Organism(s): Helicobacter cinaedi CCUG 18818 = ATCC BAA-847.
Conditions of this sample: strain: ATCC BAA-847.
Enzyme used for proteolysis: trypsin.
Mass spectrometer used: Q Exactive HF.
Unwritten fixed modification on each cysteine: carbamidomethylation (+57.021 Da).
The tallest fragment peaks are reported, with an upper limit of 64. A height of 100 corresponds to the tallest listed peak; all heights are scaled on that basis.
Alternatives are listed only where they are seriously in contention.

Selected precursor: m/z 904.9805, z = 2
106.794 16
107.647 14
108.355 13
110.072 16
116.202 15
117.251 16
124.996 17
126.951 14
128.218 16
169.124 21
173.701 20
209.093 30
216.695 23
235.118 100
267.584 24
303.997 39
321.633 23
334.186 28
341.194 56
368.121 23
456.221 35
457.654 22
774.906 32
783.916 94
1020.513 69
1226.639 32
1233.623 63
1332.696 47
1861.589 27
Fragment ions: 235.118: internal-PH | 783.916: y15(2+) | 1020.513: y10 | 1233.623: y12 | 341.194: y3 | 1332.696: y13 | 456.221: y4 | 774.906: y15-H2O(2+) | 334.186: internal-PHV | 110.072: imm(H)
Shortlist:
- NKPHVNVGTIGHVDHGK (confidence 90%)
Modified residues: none
Error: +1.3 ppm
Bonds covered: 6 of 16
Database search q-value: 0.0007
Source protein: Elongation factor Tu (tuf, A0AAI8QHM7)
Observed mass: 1807.946 Da
Residues the ladder does not order: N1-K2, P3-H4, N6-V7, G8-V13, H15-K17